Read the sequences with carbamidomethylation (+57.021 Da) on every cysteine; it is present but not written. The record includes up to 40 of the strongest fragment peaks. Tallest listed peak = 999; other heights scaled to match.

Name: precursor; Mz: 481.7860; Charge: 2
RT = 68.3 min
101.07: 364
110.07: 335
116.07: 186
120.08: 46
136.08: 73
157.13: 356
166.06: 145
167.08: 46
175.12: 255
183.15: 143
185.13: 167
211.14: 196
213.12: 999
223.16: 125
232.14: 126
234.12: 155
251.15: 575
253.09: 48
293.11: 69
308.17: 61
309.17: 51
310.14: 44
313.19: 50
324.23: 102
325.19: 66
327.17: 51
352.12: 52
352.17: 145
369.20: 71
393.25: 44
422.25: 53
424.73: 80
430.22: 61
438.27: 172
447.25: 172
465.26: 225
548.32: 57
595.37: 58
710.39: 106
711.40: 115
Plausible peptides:
- ALQPLLNPP (0.99)
Mods: none
Explained intensity: 40%
Measured neutral mass: 961.557 Da
Peptide ends: one end was not made by the enzyme
Stretches of unproven order: A1-L2, P4-L6
Matched peaks:
101.07: imm(Q)
116.07: y1
157.13: a2
185.13: b2
213.12: y2
310.14: y3-NH3
313.19: b3
324.23: internal PLL
327.17: y3
438.27: internal PLLN

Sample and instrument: The material is from Arabidopsis thaliana. Recorded for this sample: material: immunoprecipitated protein; extract: immunoprecipitation, tryptic digest. The protein sample was treated with trypsin for digestion. Instrument: Q Exactive HF; fragmentation: HCD.